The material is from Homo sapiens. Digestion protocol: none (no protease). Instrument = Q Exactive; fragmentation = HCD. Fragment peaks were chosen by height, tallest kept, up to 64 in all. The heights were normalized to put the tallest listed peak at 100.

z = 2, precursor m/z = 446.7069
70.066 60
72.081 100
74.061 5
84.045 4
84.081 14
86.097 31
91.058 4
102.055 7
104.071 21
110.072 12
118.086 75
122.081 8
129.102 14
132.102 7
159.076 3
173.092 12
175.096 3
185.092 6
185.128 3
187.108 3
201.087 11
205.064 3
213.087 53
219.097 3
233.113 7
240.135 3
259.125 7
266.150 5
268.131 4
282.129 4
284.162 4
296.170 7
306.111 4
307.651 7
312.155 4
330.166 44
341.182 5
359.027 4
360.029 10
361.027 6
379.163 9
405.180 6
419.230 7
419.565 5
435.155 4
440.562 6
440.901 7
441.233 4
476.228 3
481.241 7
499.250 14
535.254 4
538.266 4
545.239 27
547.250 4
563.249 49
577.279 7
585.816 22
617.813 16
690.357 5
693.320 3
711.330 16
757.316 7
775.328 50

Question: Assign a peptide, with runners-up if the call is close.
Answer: KEM[+15.9949]GTPDV [firm]

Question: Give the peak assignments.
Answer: [(70.066, "Imm-P"), (72.081, "Imm-V"), (74.061, "Imm-T"), (84.045, "Imm-E-18"), (84.081, "Imm-K-17"), (102.055, "Imm-E"), (118.086, "y1"), (159.076, "internal-GT"), (185.092, "internal-PD-28"), (205.064, "internal-M[+15.9949]G"), (213.087, "internal-PD"), (233.113, "y2"), (240.135, "b2-18"), (282.129, "b5^2+"), (306.111, "internal-M[+15.9949]GT"), (312.155, "y3-18"), (330.166, "y3"), (341.182, "b3-64"), (379.163, "b7-18^2+"), (405.180, "b3"), (435.155, "internal-EM[+15.9949]GT"), (499.250, "b5-64"), (535.254, "a5"), (545.239, "b5-18"), (563.249, "b5"), (711.330, "b7-64"), (757.316, "b7-18"), (775.328, "b7")]

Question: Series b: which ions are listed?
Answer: b3, b5 and b7.

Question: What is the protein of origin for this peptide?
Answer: Large ribosomal subunit protein eL31 (RPL31, P62899), residues 55 to 62.

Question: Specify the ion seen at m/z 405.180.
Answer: The annotation at m/z 405.180 is b3, which stands for the first 3 residues (KEM), charge 1+.